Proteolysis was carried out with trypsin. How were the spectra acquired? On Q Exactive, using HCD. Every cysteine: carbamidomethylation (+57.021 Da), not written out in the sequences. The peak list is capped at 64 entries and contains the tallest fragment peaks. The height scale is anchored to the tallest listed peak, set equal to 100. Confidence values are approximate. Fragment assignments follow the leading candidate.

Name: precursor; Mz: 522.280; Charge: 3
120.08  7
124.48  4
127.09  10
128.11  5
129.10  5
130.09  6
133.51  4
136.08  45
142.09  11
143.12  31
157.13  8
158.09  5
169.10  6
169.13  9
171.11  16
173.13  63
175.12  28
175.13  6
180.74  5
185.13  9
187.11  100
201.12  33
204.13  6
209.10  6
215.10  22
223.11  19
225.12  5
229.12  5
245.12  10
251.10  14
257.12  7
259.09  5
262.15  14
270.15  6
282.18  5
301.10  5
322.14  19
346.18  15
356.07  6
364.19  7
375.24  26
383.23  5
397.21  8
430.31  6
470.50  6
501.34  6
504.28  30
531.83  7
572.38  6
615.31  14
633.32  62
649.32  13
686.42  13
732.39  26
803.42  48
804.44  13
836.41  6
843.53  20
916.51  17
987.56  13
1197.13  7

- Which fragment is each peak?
  136.08 = Y immonium, 143.12 = int AV-CO, 157.13 = int AI-CO, 158.09 = y1-NH3, 171.11 = int AV, 173.13 = int LS-CO, 175.12 = y1, 185.13 = int AI, 187.11 = a2, 201.12 = int LS, 215.10 = b2, 223.11 = int SY-CO, 229.12 = int VE, 245.12 = y2-NH3, 251.10 = int SY, 259.09 = int EE, 262.15 = y2, 322.14 = int SYA, 346.18 = int LSY-H2O, 364.19 = int LSY, 375.24 = y3, 397.21 = b4-H2O, 504.28 = y4, 615.31 = y5-H2O, 633.32 = y5, 649.32 = b6, 732.39 = y6, 803.42 = y7, 916.51 = y8, 987.56 = y9

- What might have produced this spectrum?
  - DVLSYAIAVEELSR: 99%

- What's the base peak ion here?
  m/z 187.11 is labelled a2, which refers to the first 2 residues (DV), charge 1+, minus CO.

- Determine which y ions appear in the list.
  y1, y2, y3, y4, y5, y6, y7, y8 and y9.

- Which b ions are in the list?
  b2 and b6.

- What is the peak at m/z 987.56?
  m/z 987.56 is y9: the last 9 residues (AIAVEELSR), charge 1+.